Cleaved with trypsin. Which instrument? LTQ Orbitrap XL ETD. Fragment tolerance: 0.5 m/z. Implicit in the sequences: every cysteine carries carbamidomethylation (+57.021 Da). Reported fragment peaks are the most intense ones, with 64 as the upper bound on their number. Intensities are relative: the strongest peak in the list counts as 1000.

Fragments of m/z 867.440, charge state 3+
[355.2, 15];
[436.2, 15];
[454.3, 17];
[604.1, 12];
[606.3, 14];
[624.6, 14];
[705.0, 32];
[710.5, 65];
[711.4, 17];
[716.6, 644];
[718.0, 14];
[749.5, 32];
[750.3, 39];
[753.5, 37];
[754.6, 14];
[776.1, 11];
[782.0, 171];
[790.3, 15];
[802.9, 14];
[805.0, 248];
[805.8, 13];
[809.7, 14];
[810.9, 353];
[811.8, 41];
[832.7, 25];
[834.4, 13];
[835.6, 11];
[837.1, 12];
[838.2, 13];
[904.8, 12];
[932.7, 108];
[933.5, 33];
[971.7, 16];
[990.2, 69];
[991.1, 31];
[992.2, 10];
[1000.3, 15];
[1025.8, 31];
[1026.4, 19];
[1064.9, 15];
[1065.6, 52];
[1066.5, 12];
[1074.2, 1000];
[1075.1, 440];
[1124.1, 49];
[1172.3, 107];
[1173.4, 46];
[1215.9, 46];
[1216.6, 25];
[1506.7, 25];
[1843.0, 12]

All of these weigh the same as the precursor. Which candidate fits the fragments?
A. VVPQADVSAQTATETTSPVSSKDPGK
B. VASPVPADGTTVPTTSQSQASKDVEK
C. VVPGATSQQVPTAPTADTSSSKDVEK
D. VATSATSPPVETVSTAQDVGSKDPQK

B
The number of matched b and y ions is 2 for A, 15 for B, 4 for C and 3 for D.

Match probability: 99%
Peaks accounted for: 1074.2 y21^2, 716.6 y21^3, 810.9 y24^3, 805.0 y24-H2O^3 or b17^2, 782.0 y23^3, 932.7 y18^2, 1172.3 y23^2, 990.2 y19^2, 1215.9 y24^2, 753.5 y14^2, 705.0 y13^2, 749.5 y22^3, 1025.8 y20^2